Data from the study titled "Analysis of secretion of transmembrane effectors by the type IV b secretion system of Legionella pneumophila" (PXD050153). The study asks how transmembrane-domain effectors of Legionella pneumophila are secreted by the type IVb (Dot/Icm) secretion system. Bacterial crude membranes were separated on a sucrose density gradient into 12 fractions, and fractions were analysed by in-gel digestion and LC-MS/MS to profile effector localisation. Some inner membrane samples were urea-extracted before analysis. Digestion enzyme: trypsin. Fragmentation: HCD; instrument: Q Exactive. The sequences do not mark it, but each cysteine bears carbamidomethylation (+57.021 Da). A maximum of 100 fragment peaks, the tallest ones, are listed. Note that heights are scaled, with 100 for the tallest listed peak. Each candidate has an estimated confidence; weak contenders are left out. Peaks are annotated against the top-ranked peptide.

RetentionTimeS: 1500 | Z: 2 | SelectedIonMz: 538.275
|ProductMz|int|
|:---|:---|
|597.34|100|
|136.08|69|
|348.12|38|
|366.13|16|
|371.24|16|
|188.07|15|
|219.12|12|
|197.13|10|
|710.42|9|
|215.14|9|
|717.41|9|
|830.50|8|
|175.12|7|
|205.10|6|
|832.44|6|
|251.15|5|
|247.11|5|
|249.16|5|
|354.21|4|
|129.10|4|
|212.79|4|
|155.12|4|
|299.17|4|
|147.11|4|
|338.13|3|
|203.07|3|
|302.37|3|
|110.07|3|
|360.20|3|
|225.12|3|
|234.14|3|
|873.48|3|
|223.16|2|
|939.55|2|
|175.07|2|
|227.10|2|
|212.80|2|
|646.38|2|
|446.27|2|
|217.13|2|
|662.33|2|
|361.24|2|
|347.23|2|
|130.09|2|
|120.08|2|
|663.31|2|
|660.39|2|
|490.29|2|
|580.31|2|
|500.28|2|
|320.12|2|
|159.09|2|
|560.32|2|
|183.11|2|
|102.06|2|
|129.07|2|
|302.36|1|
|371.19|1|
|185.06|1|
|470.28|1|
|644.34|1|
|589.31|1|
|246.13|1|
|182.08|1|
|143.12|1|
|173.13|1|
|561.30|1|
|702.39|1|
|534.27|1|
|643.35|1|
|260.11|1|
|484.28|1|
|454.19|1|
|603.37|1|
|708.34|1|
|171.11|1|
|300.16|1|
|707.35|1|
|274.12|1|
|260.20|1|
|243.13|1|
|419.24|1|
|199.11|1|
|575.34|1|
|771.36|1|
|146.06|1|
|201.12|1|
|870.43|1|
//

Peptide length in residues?
9 residues.

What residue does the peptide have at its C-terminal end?
The residue is arginine (R).

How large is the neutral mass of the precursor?
It comes to 1074.535 Da, via (m/z − 1.00728) × 2.

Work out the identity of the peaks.
102.06 (imm(E)), 136.08 (imm(Y)), 175.07 (a2), 175.12 (y1), 185.06 (b2-H2O), 197.13 (int PV), 199.11 (int PE-CO), 203.07 (b2), 227.10 (int PE), 299.17 (y5(2+)), 338.13 (a3), 348.12 (b3-H2O), 354.21 (y3-NH3), 366.13 (b3), 371.24 (y3), 500.28 (y4), 580.31 (y5-NH3), 597.34 (y5), 710.42 (y6), 873.48 (y7)

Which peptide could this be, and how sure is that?
DSYIPEPVR (0.99)

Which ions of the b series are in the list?
b2 and b3.